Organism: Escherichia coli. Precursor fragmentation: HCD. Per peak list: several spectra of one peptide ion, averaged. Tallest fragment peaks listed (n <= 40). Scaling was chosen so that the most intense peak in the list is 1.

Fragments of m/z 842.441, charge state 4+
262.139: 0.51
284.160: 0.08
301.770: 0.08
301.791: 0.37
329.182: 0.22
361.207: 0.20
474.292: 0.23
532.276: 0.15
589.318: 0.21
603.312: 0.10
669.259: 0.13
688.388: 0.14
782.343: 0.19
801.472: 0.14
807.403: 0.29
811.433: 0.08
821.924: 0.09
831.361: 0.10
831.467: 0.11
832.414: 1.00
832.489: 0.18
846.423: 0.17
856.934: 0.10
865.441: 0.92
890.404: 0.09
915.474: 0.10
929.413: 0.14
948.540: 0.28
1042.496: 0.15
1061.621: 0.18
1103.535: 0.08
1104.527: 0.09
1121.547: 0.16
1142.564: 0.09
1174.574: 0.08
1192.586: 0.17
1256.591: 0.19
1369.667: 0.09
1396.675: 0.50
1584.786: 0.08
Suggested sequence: AM(ox)VEVFLERGYKVVSGGTDNHLFLVDLVDK
Match confidence: 0.90
PTMs: oxidation on M2
Formula: C152H240N38O46S
Bond coverage: 11 of 29
Protein match: Serine hydroxymethyltransferase (glyA, P0A825)
Fragment assignments: 262.139 y2, 361.207 y3, 474.292 y4, 589.318 y5, 688.388 y6, 801.472 y7, 811.433 y22+++, 821.924 y15++, 856.934 y16-NH3++, 865.441 y16++, 948.540 y8, 1061.621 y9